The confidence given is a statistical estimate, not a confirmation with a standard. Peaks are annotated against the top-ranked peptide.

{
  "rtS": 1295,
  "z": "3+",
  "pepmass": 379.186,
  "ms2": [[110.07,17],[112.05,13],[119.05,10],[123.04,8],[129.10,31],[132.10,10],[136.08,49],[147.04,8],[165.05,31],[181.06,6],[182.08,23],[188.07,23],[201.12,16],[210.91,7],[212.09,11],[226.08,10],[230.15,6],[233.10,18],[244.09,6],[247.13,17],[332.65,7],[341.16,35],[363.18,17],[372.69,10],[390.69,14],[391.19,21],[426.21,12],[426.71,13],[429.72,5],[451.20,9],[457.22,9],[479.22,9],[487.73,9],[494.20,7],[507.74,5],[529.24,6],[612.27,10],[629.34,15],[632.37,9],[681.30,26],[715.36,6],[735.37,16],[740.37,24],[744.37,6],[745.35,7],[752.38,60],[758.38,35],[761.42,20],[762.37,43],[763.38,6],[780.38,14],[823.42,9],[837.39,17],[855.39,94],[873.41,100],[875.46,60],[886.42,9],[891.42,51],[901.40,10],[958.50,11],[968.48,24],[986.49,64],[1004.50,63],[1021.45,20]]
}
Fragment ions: 132.10 y1 +L, 247.13 y2 +D, 632.37 y5 +RTK, 761.42 y6 +E, 875.46 y7 +N, 1004.50 y8 +E, 429.72 y7-NH3 2+, 986.49 y8-H2O, 233.10 a2, 529.24 internal-ENER
Interpretation: MENERTKDL 0.99
Elemental formula: C45H78N14O18S; Share of listed intensity explained: 20%; Cleavages seen: 6 of 8; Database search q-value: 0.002; From protein: Vigilin (HDLBP, Q00341); Location: 504-512

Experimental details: Species of origin: Homo sapiens. The sample: material: primary tumor tissue (sigmoid colon); clinical group: colon adenocarcinoma; extract: HLA class I peptides (W6/32 immunoprecipitation). No protease step here; the peptides were measured undigested. Spectra from Orbitrap Ascend.